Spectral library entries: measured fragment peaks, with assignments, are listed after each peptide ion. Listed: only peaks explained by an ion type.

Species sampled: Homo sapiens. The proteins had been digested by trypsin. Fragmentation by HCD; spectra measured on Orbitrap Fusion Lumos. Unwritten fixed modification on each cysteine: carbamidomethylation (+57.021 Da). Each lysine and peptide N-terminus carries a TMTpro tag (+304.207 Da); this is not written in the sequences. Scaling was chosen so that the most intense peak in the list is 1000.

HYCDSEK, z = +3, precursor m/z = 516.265
442.27 ... 1000 "b1"
136.08 ... 585 "imm(Y)"
451.32 ... 443 "y1"
667.40 ... 331 "y3"
782.42 ... 278 "y4"
440.70 ... 262 "b4²⁺"
414.28 ... 246 "a1"
605.34 ... 229 "b2"
580.36 ... 212 "y2"
221.64 ... 189 "b1²⁺"
942.45 ... 130 "y5"
305.21 ... 115 "whole tag"
383.19 ... 100 "b3²⁺"
303.17 ... 86 "b2²⁺"
577.34 ... 79 "a2"
276.06 ... 73 "int. CD"
880.40 ... 69 "b4"
475.21 ... 68 "b5-H2O²⁺"
484.22 ... 56 "b5²⁺"
562.35 ... 56 "y2-H2O"
1105.52 ... 50 "y6"
764.41 ... 44 "y4-H2O"
110.07 ... 40 "imm(H)"
324.10 ... 38 "int. YC"
439.13 ... 36 "int. YCD"
363.10 ... 36 "int. CDS"
649.39 ... 35 "y3-H2O"
510.26 ... 34 "p-H2O³⁺"
281.68 ... 23 "y2-H2O²⁺"
1096.47 ... 23 "b6"
345.09 ... 22 "int. CDS-H2O"
925.43 ... 19 "y5-NH3"
539.73 ... 19 "b6-H2O²⁺"
765.37 ... 19 "b3"
924.44 ... 18 "y5-H2O"
296.11 ... 15 "int. YC-CO"
967.43 ... 15 "b5"
Estimated confidence: 0.99